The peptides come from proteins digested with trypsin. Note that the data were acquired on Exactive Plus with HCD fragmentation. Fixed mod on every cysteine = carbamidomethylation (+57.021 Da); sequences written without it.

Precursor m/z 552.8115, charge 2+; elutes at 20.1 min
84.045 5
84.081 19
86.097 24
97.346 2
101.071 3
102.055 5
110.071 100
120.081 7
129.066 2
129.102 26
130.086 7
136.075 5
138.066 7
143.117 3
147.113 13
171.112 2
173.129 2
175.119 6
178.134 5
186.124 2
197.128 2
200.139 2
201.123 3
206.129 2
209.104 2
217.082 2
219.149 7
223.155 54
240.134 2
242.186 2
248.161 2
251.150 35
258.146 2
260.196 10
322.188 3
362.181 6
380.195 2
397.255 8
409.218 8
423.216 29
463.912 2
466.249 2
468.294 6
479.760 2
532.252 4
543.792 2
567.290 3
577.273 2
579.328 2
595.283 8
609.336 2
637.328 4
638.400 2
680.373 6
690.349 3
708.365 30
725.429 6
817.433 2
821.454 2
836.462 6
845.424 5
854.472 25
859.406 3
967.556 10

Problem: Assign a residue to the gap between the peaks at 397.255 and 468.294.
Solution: The gap comes to 71.039. The residue that fits is alanine (A), residue mass 71.037.

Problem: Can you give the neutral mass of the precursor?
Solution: Neutral mass: 1103.608 Da; formula: (m/z − 1.00728) × 2.

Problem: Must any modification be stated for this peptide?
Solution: None.

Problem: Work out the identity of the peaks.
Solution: 147.113 -> y1 +K | 260.196 -> y2 +I | 397.255 -> y3 +H | 468.294 -> y4 +A | 638.400 -> y6 +GI | 725.429 -> y7 +S | 854.472 -> y8 +E | 967.556 -> y9 +I | 251.150 -> b2 +HI | 380.195 -> b3 +E | 637.328 -> b6 +SGI | 708.365 -> b7 +A | 845.424 -> b8 +H | 423.216 -> b8++ | 479.760 -> b9++ +I | 129.102 -> y1-H2O | 130.086 -> y1-NH3 | 242.186 -> y2-H2O | 836.462 -> y8-H2O | 362.181 -> b3-H2O | 690.349 -> b7-H2O | 223.155 -> a2 | 609.336 -> a6 | 680.373 -> a7 | 817.433 -> a8 | 143.117 -> internal GI-CO | 171.112 -> internal GI | 209.104 -> internal AH | 217.082 -> internal ES | 240.134 -> internal SGI-H2O | 258.146 -> internal SGI | 322.188 -> internal IAH | 84.045 -> immonium E-H2O | 84.081 -> immonium K-NH3 | 86.097 -> immonium L/I | 102.055 -> immonium E | 110.071 -> immonium H

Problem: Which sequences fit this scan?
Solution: HIESGIAHIK, 0.99

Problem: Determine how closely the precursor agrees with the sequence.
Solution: m/z calculated: 552.8116. Resulting error: -0.3 ppm.

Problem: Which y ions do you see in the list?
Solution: y1, y2, y3, y4, y6, y7, y8 and y9.

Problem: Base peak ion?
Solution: m/z: 110.071 | Ion: immonium H | Description: the immonium ion of histidine